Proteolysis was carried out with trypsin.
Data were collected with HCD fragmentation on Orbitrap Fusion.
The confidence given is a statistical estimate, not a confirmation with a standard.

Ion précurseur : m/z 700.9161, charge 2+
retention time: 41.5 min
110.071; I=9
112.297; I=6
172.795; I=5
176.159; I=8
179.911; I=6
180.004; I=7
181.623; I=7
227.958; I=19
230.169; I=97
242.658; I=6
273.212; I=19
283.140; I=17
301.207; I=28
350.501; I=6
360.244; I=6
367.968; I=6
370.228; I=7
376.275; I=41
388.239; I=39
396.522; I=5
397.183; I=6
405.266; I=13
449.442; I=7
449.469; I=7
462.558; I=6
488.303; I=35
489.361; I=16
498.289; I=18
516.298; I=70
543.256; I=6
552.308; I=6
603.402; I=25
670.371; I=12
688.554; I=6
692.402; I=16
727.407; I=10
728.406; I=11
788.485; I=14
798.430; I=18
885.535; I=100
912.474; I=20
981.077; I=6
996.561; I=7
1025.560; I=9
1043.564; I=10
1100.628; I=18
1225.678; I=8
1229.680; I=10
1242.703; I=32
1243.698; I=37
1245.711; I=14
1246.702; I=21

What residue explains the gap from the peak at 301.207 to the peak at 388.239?
The gap equals 87.032 and corresponds to serine (S), which has a residue mass of 87.032.

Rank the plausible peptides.
[TMT6plex]-ASQPGQNLK[TMT6plex]
Reliability: confident, 99%

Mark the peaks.
intact tag 230.17
a1 273.21
int. QPG 283.14
b1 301.21
a2 360.24
b2-18 370.23
y1 376.28
b2 388.24
int. PGQN 397.18
a3 488.30
y2 489.36
b3-18 498.29
b3 516.30
y3 603.40
b5 670.37
precursor-17(2+) 692.40
y5 788.49
b6 798.43
y6 885.54
b7 912.47
y7-17 996.56
b8 1025.56
y8 1100.63

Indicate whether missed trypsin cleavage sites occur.
It has none.